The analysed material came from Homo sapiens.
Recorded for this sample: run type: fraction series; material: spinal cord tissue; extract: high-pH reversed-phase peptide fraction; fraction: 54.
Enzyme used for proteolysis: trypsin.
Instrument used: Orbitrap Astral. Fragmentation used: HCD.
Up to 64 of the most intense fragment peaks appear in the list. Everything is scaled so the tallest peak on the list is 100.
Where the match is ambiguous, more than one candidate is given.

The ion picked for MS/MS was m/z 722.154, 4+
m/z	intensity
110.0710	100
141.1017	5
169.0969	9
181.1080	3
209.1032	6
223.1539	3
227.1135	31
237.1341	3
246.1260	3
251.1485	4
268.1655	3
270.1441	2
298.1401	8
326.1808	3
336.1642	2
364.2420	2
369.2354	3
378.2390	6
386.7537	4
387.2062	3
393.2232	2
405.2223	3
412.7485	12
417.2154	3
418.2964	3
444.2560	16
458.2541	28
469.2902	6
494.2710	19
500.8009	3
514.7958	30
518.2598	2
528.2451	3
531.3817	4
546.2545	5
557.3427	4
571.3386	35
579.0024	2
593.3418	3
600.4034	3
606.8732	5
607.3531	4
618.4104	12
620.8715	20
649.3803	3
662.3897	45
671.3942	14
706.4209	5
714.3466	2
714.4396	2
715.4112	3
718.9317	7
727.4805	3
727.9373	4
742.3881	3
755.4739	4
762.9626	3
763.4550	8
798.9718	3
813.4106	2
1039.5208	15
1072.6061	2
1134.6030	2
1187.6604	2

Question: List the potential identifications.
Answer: [TMTpro]-LLSHC[Carbamidomethyl]LLVTLAAHLPAEFTPAVHA
Confidence: confident, 99%
Close rivals: n/a

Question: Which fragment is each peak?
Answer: 110.0710 immonium H; 662.3897 b9-H2O++; 571.3386 b7++; 227.1135 y2; 514.7958 b6++; 458.2541 b5++; 620.8715 b8++; 494.2710 y5; 1039.5208 y10; 671.3942 b9++; 618.4104 b3; 169.0969 internal PA; 763.4550 b11++; 298.1401 internal PAE; 718.9317 b10-H2O++; 378.2390 b4++; 209.1032 y2-H2O; 141.1017 internal PA-CO; 546.2545 internal PAEFT; 755.4739 b4; 531.3817 b2; 727.9373 b10++; 251.1485 internal HL; 326.1808 y3; 715.4112 b17+++; 418.2964 b1; 369.2354 b4-H2O++; 600.4034 b3-H2O; 405.2223 internal PAVH; 742.3881 y7; 798.9718 b12++; 387.2062 internal C[Carbamidomethyl]LL; 237.1341 internal VH; 268.1655 internal PAV; 223.1539 internal HL-CO; 727.4805 a4; 1134.6030 y21++; 1187.6604 b19-H2O++; 1072.6061 b17++; 393.2232 internal LAAH; 270.1441 internal TPA